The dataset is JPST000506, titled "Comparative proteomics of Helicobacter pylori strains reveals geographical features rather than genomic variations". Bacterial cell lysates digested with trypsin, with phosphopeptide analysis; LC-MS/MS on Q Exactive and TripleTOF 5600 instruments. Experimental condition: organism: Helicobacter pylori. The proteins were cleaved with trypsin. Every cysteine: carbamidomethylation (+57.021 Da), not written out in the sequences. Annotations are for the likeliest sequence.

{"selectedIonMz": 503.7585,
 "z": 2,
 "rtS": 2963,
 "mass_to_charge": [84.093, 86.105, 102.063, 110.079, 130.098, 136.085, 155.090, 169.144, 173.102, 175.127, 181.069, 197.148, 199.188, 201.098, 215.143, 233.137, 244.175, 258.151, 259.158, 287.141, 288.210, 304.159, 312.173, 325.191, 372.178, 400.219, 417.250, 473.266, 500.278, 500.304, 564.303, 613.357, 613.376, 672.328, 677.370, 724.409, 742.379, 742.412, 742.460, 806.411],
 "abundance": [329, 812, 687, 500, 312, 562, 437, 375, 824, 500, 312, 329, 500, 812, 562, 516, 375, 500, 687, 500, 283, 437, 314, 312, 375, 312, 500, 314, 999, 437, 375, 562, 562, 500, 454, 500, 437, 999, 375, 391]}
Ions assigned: y2 = 304.159; y3-NH3 = 400.219; y3 = 417.250; y5 = 677.370; y6-CH4SO = 742.412; y6 = 806.411
Proposed sequence: AEEIM(ox)LER (confidence 90%)
Mods: oxidation on M5 | Formula: C41H71N11O16S | Precursor error: +22.2 ppm | Intensity explained: 16% | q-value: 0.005 | From protein: Bifunctional protein GlmU (glmU, O25393) | Residues: 232-239 | Observed mass: 1005.502 Da | Order not shown by the fragments: A1-E2, I4-M5, E7-R8